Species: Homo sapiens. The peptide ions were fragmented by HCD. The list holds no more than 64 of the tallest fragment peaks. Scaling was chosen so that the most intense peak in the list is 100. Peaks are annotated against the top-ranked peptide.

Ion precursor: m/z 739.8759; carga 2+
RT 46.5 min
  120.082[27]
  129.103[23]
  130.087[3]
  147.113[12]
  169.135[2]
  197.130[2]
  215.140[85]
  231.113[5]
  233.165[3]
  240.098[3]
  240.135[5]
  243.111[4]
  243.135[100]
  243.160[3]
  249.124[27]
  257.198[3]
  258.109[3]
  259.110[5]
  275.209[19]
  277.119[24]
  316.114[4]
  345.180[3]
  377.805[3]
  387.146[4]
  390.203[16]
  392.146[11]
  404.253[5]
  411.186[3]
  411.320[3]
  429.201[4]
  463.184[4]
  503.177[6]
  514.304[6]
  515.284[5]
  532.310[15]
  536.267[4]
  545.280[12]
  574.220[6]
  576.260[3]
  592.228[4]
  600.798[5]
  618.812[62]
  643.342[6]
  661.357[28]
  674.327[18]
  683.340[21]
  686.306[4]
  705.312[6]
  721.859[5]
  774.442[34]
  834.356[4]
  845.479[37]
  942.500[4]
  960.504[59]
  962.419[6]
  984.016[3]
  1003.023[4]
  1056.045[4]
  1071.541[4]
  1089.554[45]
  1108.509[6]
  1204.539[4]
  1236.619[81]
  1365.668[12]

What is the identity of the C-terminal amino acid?
It is lysine (K).

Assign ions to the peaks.
147.113,y1
275.209,y2
404.253,y3
532.310,y4
661.357,y5
774.442,y6
845.479,y7
960.504,y8
1089.554,y9
545.280,y9^2
1236.619,y10
618.812,y10^2
1365.668,y11
683.340,y11^2
243.135,b2
390.203,b3
705.312,b6
1204.539,b10
129.103,y1-18
130.087,y1-17
257.198,y2-18
514.304,y4-18
515.284,y4-17
643.342,y5-18
942.500,y8-18
1071.541,y9-18
536.267,y9-18^2
674.327,y11-18^2
215.140,a2
240.098,internal EQ-18
249.124,internal EF-28
258.109,internal EQ
259.110,internal EF-18
277.119,internal EF
316.114,internal EDA
392.146,internal FED
429.201,internal EDAL
463.184,internal FEDA
120.082,imm. F

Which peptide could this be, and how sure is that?
1. IEFEDALEQEKK - 99%

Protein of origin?
C-Jun-amino-terminal kinase-interacting protein 3 (MAPK8IP3, Q9UPT6), residues 109 to 120.